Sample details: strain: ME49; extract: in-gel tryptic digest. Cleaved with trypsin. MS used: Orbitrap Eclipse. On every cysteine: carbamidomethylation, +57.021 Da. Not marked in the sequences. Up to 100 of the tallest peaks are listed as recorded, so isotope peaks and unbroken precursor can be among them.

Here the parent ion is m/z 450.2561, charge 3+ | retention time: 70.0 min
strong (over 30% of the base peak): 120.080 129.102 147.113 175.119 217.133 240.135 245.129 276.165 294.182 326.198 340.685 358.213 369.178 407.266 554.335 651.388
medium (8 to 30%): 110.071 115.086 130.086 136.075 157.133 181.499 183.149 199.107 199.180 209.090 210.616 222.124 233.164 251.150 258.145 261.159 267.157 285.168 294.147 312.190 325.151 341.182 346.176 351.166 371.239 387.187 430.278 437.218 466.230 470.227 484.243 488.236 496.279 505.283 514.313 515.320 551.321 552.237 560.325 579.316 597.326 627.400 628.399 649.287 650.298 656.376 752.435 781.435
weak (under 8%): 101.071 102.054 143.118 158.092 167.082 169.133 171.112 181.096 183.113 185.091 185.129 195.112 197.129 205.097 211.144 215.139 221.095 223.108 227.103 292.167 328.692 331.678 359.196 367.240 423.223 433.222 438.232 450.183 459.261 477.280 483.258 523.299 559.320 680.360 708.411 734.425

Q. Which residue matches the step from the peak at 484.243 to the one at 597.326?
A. The gap amounts to 113.083; the matching residue is leucine or isoleucine (L/I) at residue mass 113.084.

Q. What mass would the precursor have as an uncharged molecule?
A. Using (m/z − 1.00728) × 3, the mass is 1347.746 Da.

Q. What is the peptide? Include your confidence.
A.
1. EKEPITPFIFK (99%)

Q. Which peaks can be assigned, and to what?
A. 102.054 (a1), 120.080 (imm F), 129.102 (y1-H2O), 130.086 (y1-NH3), 147.113 (y1), 171.112 (internal-TP-CO), 181.096 (internal-TP-H2O), 183.149 (internal-PI-CO), 185.091 (b3-H2O^2), 197.129 (internal-IT-H2O), 199.107 (internal-TP), 209.090 (internal-EP-H2O), 211.144 (internal-PI), 215.139 (internal-IT), 217.133 (internal-PF-CO), 227.103 (internal-EP), 233.164 (internal-FI-CO), 240.135 (b2-H2O), 245.129 (internal-PF), 258.145 (b2), 261.159 (internal-FI), 294.182 (y2), 312.190 (internal-PIT), 326.198 (y5^2), 340.685 (b6-H2O^2), 346.176 (internal-TPF), 358.213 (internal-PFI), 359.196 (a3), 369.178 (b3-H2O), 387.187 (b3), 407.266 (y3), 459.261 (internal-ITPF), 466.230 (b4-H2O), 484.243 (b4), 505.283 (internal-PFIF), 554.335 (y4), 579.316 (b5-H2O), 597.326 (b5), 651.388 (y5), 680.360 (b6-H2O), 734.425 (y6-H2O), 752.435 (y6)

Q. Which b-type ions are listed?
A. b2, b3, b4 and b5.

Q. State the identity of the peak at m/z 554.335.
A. What appears at m/z 554.335 is y4, namely the last 4 residues (FIFK), charge 1+.